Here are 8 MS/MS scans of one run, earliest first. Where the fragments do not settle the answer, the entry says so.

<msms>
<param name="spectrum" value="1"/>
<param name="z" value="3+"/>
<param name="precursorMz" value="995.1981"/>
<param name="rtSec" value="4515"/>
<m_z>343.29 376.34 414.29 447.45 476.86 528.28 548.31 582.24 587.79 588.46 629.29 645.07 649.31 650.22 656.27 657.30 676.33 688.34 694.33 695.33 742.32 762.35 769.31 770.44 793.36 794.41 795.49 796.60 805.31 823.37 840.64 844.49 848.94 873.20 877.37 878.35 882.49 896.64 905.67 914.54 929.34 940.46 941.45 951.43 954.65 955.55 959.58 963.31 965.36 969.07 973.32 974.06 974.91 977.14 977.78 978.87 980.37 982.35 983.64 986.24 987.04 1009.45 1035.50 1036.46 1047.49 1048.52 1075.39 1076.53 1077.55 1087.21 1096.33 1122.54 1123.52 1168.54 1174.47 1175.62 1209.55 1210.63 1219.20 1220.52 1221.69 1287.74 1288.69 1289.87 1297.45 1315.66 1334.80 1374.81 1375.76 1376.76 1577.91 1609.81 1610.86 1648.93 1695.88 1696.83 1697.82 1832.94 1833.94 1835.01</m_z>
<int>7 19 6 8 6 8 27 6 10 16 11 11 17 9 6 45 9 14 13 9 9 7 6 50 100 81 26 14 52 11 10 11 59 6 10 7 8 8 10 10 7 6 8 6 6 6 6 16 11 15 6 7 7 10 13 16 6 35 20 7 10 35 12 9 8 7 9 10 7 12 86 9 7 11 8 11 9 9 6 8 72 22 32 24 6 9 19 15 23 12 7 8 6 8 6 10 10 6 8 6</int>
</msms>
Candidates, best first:
* [TMT6plex]-FFVAVPGQVISPQ[Deamidated]SSSSGTDLTGDK[TMT6plex]	likely, 70%
* [TMT6plex]-FFVAVPGQ[Deamidated]VISPQSSSSGTDLTGDK[TMT6plex]	long shot, 20%
These differ only in where the modification sits.
Source protein: C-Jun-amino-terminal kinase-interacting protein 4 (SPAG9, O60271)
Measured neutral mass: 2982.572 Da
Marked peaks (best match): 376.34 y1 | 548.31 y3 | 649.31 y4 | 650.22 y4 iso1 | 676.33 b4-H2O | 694.33 b4 | 762.35 y5 | 793.36 b5 | 805.31 y14²⁺ | 844.49 b14²⁺ | 848.94 y15²⁺ | 877.37 y6 | 896.64 y16-H2O²⁺ | 905.67 y16²⁺ | 974.91 b17²⁺ | 1035.50 y8 | 1036.46 y8 iso1 | 1087.21 y20-H2O²⁺ | 1096.33 y20²⁺ | 1122.54 y9 | 1123.52 y9 iso1 | 1168.54 b21²⁺ | 1174.47 b9 | 1209.55 y10 | 1210.63 y10 iso1 | 1221.69 y23-H2O²⁺ | 1287.74 b10 | 1374.81 b11 | 1609.81 y14 | 1610.86 y14 iso1 | 1696.83 y15 | 1697.82 y15 iso1

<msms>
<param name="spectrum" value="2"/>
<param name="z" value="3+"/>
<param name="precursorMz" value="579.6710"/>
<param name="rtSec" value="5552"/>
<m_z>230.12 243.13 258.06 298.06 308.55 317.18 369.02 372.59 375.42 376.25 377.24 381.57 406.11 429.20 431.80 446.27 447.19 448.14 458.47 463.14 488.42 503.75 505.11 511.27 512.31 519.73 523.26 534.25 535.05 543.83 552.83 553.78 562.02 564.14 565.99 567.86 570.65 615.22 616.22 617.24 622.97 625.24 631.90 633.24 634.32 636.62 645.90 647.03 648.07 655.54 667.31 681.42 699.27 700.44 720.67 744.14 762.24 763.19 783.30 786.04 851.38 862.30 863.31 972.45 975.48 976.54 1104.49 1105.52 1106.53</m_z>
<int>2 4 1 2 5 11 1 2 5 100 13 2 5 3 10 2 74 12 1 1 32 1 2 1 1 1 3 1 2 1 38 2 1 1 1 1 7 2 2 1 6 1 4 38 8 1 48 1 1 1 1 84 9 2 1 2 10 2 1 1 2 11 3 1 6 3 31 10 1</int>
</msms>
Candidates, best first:
* [TMT6plex]-NILEYLEWAK[TMT6plex]	near certain, 99%
Mods: a TMT 6/10/11-plex tag on the N-terminus and a TMT 6/10/11-plex tag on K10
Elemental formula: C77[13C]8H131N15[15N]2O21
Precursor mass error: -0.2 ppm
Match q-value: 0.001
Source protein: Serine/threonine-protein kinase MRCK alpha (CDC42BPA, Q5VT25)
Measured neutral mass: 1735.991 Da
Marked peaks: 317.18 y3²⁺ | 376.25 y1 | 377.24 y1 iso1 | 381.57 y4²⁺ | 431.80 b5²⁺ | 447.19 y2 | 448.14 y2 iso1 | 488.42 b6²⁺ | 552.83 b7²⁺ | 615.22 y3-H2O | 631.90 y8-H2O²⁺ | 633.24 y3 | 634.32 y3 iso1 | 645.90 b8²⁺ | 681.42 b9²⁺ | 699.27 b4 | 700.44 b4 iso1 | 762.24 y4 | 763.19 y4 iso1 | 862.30 b5 | 863.31 b5 iso1 | 975.48 b6 | 976.54 b6 iso1 | 1104.49 b7 | 1105.52 b7 iso1

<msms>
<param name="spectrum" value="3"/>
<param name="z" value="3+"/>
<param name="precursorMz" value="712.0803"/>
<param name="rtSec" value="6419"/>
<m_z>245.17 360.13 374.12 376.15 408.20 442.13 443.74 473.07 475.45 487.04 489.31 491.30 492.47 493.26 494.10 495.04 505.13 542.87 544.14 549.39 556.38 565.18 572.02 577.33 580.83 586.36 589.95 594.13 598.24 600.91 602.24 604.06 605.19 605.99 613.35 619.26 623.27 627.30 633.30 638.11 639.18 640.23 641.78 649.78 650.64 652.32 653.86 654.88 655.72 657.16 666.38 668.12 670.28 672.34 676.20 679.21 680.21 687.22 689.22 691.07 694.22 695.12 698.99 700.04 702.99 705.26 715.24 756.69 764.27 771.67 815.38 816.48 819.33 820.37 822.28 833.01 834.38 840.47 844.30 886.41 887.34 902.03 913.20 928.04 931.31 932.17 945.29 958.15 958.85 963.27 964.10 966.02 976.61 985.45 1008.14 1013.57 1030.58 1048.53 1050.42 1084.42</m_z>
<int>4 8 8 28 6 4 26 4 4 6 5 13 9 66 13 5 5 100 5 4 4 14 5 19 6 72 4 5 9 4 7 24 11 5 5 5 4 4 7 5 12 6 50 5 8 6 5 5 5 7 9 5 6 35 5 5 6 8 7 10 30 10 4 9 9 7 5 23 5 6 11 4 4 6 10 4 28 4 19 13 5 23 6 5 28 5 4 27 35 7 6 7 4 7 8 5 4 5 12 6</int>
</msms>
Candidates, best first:
* [TMT6plex]-LVPLYAVVSEEPIYIVT	very likely, 90%
Mods: a TMT 6/10/11-plex tag on the N-terminus
Elemental formula: C100[13C]4H165N18[15N]O28
Precursor mass error: +0.7 ppm
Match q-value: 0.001
Source protein: Tyrosine-protein kinase Yes (YES1, P07947)
Measured neutral mass: 2133.219 Da
Peptide ends: one end was not made by the enzyme
Marked peaks: 442.13 b2 | 493.26 b7²⁺ | 542.87 b8²⁺ | 577.33 b9-H2O²⁺ | 586.36 b9²⁺ | 641.78 b10-H2O²⁺ | 650.64 b10²⁺ | 652.32 b4 | 705.26 y6 | 815.38 b5 | 816.48 b5 iso1 | 834.38 y7 | 886.41 b6 | 887.34 b6 iso1 | 902.03 b14²⁺ | 958.85 b15²⁺ | 985.45 b7 | 1050.42 y9

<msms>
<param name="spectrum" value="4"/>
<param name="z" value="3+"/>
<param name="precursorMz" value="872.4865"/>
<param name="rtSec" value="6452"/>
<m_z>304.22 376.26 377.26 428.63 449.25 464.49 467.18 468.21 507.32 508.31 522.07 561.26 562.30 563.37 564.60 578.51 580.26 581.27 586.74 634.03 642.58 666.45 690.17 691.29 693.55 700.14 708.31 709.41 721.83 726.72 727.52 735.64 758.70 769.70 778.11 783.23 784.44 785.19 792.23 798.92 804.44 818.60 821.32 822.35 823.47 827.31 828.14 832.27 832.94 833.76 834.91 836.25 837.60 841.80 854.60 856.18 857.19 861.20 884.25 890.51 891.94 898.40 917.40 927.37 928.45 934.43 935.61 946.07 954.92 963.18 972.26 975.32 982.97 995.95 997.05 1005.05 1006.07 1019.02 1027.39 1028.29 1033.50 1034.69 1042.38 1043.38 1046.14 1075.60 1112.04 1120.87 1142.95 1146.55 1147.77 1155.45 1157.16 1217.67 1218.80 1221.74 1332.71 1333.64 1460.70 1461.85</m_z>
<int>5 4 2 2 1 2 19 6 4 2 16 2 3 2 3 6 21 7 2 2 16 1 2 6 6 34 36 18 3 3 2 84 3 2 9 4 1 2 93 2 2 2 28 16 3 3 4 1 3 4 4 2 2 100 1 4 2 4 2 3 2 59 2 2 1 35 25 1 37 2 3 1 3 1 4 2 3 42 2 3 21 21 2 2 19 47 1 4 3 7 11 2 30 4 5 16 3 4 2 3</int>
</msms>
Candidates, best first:
* [TMT6plex]-VNHLYADLQDALVILQLYER	near certain, 99%
Mods: a TMT 6/10/11-plex tag on the N-terminus
Elemental formula: C117[13C]4H192N29[15N]O34
Precursor mass error: +2.1 ppm
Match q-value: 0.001
Source protein: Plastin-3 (PLS3, P13797)
Measured neutral mass: 2614.438 Da
Peptide ends: one end was not made by the enzyme
Marked peaks: 304.22 y2 | 467.18 y3 | 468.21 y3 iso1 | 522.07 b7²⁺ | 580.26 y4 or b3 | 642.58 b9²⁺ | 700.14 b10²⁺ | 708.31 y5 | 709.41 y5 iso1 | 721.83 y12-H2O²⁺ | 735.64 b11²⁺ | 792.23 b12²⁺ | 821.32 y6 | 822.35 y6 iso1 | 841.80 b13²⁺ | 898.40 b14²⁺ | 927.37 b6 | 928.45 b6 iso1 | 934.43 y7 | 935.61 y7 iso1 | 954.92 b15²⁺ | 1019.02 y17²⁺ or b16²⁺ | 1033.50 y8 | 1075.60 b17²⁺ | 1146.55 y9 | 1147.77 b18-H2O²⁺ | 1155.45 b8 | 1217.67 y10 | 1332.71 y11 | 1460.70 y12

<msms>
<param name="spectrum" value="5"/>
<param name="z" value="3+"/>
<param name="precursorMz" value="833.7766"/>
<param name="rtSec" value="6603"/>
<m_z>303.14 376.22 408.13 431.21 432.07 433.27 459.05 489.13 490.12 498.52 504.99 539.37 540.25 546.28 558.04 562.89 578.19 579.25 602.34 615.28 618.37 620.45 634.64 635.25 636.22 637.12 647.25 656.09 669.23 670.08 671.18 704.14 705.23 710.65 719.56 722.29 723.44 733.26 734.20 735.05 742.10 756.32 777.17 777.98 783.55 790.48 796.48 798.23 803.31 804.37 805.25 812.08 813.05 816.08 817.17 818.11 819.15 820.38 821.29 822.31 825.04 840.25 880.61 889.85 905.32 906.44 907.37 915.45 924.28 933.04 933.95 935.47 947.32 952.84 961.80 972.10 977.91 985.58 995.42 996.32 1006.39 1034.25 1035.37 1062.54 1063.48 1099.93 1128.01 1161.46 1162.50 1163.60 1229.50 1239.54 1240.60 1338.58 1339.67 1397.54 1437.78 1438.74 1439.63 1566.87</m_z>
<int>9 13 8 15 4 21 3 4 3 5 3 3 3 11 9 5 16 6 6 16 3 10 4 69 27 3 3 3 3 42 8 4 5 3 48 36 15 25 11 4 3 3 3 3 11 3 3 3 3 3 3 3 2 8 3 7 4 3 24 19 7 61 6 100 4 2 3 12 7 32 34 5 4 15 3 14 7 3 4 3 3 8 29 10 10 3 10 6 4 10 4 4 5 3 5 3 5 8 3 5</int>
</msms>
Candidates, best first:
* [TMT6plex]-SATLMVYEDVVQIVSGFQGAR	near certain, 99%
Mods: a TMT 6/10/11-plex tag on the N-terminus
Elemental formula: C108[13C]4H180N27[15N]O34S
Precursor mass error: +1.5 ppm
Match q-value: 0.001
Source protein: Protein FAM171A1 (FAM171A1, Q5VUB5)
Measured neutral mass: 2498.308 Da
Marked peaks: 303.14 y3 | 431.21 y4 | 432.07 y4 iso1 | 489.13 b3 | 578.19 y5 | 579.25 y5 iso1 | 602.34 b4 | 620.45 b9²⁺ | 635.25 y6 | 636.22 y6 iso1 | 670.08 b10²⁺ | 705.23 y7-NH3 | 719.56 b11²⁺ | 722.29 y7 | 723.44 y7 iso1 | 733.26 b5 | 734.20 b5 iso1 | 783.55 b12²⁺ | 803.31 y8-H2O | 821.29 y8 | 840.25 b13²⁺ | 889.85 b14²⁺ | 933.04 b15²⁺ | 995.42 b7 | 996.32 b7 iso1 | 1035.37 b17²⁺ | 1062.54 y10 | 1128.01 b19²⁺ | 1161.46 y11 | 1162.50 y11 iso1 | 1163.60 b20²⁺ | 1239.54 b9 | 1338.58 b10 | 1437.78 b11

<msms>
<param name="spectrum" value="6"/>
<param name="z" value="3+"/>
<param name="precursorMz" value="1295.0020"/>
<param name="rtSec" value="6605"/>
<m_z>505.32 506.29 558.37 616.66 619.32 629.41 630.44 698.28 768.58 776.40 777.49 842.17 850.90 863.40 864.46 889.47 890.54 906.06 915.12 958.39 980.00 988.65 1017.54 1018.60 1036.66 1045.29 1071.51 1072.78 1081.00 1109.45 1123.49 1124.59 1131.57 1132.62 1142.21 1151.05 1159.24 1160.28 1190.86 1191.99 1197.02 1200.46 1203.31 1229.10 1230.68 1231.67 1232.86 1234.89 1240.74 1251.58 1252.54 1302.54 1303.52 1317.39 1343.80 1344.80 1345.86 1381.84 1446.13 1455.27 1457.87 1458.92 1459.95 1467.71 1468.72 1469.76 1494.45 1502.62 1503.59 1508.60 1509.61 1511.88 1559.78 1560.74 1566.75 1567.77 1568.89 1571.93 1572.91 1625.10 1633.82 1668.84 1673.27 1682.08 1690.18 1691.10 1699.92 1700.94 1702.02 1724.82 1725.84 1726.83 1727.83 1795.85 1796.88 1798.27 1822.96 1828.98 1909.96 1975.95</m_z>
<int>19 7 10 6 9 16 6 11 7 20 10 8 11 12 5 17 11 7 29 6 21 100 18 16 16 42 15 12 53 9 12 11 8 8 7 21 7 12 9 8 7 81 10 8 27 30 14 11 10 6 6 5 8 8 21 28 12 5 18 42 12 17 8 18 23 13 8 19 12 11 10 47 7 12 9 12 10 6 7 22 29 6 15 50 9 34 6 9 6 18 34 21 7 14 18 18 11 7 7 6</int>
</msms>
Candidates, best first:
* [TMT6plex]-TNIAFLQNVLNNQQFLAGTVDTQFIDENPELF	near certain, 99%
Mods: a TMT 6/10/11-plex tag on the N-terminus
Elemental formula: C173[13C]4H269N42[15N]O55
Precursor mass error: +4.2 ppm
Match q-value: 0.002
Source protein: Pyruvate carboxylase, mitochondrial (PC, P11498)
Measured neutral mass: 3881.984 Da
Peptide ends: one end was not made by the enzyme
Marked peaks: 505.32 y4 | 506.29 y4 iso1 | 558.37 b3 | 619.32 y5 | 629.41 b4 | 630.44 b4 iso1 | 776.40 b5 | 777.49 b5 iso1 | 863.40 y7 | 864.46 y7 iso1 | 889.47 b6 | 890.54 b6 iso1 | 958.39 y8-H2O | 1017.54 b7 | 1123.49 y9 | 1131.57 b8 | 1159.24 b19²⁺ | 1230.68 b9 | 1251.58 y10 | 1343.80 b10 | 1457.87 b11 | 1467.71 y12 | 1566.75 y13 | 1571.93 b12 | 1572.91 b12 iso1 | 1690.18 b28²⁺ | 1699.92 b13 | 1724.82 y15 | 1795.85 y16 | 1796.88 y16 iso1

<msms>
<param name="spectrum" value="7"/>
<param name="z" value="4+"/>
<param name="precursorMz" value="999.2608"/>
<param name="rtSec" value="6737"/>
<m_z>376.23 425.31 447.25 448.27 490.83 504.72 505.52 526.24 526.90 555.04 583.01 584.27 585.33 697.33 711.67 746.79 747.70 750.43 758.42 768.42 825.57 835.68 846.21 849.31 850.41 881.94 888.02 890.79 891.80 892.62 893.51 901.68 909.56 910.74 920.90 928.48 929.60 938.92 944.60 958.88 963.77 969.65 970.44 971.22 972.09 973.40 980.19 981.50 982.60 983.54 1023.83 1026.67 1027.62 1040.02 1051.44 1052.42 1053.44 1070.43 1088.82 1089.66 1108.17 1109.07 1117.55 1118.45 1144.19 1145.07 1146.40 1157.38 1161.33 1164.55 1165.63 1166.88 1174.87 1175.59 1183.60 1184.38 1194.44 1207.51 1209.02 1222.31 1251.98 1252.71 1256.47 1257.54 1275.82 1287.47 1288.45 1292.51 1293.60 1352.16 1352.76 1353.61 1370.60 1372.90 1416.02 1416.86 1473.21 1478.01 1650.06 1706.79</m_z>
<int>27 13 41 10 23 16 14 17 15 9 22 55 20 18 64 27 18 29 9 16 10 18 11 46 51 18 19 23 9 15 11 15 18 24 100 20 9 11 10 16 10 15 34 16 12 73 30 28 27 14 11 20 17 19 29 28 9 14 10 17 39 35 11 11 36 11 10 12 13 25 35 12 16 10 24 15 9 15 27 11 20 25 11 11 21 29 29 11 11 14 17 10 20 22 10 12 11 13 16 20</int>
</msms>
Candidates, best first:
* [TMT6plex]-FQSSAVMALQEASEAYLVGLFEDTNLC[Carbamidomethyl]AIHAK[TMT6plex] + a sodium ion in place of a proton (+21.982 Da) (site open)	very likely, 90%
Source protein: Histone H3.2 (H3C15, Q71DI3)
Measured neutral mass: 3993.014 Da
Marked peaks: 376.23 y1 | 447.25 y2 | 448.27 y2 iso1 | 584.27 y3 | 585.33 y3 iso1 | 697.33 y4 | 750.43 y5-H2O or b5 | 768.42 y5 | 849.31 b6 | 920.90 y14²⁺ | 928.48 y6 | 929.60 y6 iso1 | 970.44 y15²⁺ | 1026.67 y16²⁺ | 1051.44 b8 | 1108.17 y17²⁺ | 1164.55 b9 | 1256.47 y9 | 1292.51 b10 | 1293.60 b10 iso1

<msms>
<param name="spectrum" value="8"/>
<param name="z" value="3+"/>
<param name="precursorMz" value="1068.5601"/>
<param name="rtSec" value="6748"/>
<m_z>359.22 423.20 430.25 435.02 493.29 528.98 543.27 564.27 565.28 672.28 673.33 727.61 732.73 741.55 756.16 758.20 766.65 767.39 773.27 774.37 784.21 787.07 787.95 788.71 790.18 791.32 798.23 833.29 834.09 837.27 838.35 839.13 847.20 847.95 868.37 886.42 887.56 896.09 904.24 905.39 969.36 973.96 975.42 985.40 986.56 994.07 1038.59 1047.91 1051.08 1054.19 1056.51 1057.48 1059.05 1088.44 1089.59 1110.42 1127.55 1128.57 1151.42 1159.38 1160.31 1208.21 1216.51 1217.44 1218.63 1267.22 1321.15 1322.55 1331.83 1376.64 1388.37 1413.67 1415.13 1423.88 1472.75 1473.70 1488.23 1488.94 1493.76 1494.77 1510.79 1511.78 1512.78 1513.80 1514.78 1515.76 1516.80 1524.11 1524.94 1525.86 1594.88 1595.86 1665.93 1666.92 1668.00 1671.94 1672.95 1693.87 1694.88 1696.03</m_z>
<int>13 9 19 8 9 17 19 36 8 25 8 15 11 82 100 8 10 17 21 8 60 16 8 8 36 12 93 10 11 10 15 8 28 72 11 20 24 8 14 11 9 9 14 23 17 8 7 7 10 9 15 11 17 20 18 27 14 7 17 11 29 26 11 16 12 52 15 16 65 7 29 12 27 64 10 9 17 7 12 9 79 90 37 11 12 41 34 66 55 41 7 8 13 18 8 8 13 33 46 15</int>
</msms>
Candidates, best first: no confident match
Measured neutral mass: 3202.658 Da

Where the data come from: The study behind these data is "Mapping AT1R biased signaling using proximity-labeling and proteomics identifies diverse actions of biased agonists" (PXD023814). The sample originates from Homo sapiens. The study maps proteins near the angiotensin II type 1 receptor (AT1R) after stimulation with six ligands of different bias (full agonist, partial agonist, G protein-biased and beta-arrestin-biased agonists) at 90 s, 10 min and 60 min, using APEX peroxidase proximity labeling in receptor-overexpressing cells. Biotinylated proteins were enriched and quantified by multiplexed TMT proteomics, with four independent experiments per time point. Digested with trypsin. Fragmentation was carried out by CID. Expect fragment mass errors of up to 0.5 m/z.